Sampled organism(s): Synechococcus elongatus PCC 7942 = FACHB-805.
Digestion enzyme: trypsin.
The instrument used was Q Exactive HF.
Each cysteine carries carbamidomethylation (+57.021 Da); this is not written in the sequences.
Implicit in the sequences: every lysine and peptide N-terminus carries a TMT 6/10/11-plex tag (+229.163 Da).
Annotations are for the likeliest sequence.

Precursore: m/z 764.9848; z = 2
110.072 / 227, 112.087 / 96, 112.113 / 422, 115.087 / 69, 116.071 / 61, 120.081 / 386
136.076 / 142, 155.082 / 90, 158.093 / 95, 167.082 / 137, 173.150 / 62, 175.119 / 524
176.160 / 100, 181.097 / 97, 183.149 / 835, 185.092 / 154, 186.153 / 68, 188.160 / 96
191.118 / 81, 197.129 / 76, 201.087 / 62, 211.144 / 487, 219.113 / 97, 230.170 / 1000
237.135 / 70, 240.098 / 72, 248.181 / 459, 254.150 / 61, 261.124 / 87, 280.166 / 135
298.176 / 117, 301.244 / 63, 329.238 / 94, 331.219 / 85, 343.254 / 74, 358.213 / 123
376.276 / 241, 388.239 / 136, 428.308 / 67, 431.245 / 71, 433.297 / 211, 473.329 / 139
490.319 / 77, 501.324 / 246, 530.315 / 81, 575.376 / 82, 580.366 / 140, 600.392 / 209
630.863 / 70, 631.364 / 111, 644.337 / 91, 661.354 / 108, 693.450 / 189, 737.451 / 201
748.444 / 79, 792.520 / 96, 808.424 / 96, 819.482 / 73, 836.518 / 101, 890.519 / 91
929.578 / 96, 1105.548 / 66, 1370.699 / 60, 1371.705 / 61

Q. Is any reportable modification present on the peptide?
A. No reportable modification.

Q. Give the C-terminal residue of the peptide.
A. The residue is lysine (K).

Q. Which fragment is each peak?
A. y_1+ +K 376.276, y_2+ +G 433.297, y_3+ +F 580.366, y_4+ +L 693.450, y_5+ +V 792.520, y_6+ +H 929.578, b_1+ +T 331.219, b_2+ +G 388.239, b_3+ +I 501.324, b_4+ +V 600.392, b_5+ +H 737.451, b_6+ +V 836.518, a_3+ 473.329, imm. H 110.072, imm. F 120.081, cleaved tag 230.170

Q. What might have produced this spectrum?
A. TGIVHVLFGK [99%]

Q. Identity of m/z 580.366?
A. For m/z 580.366, the assignment is y_3+: the last 3 residues (FGK), charge 1+.

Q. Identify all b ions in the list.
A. b1, b2, b3, b4, b5 and b6.

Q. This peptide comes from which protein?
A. Large ribosomal subunit protein uL1 (rplA, Q31QK4), residues 168 to 177 (not unique: other genes encoding it, 1).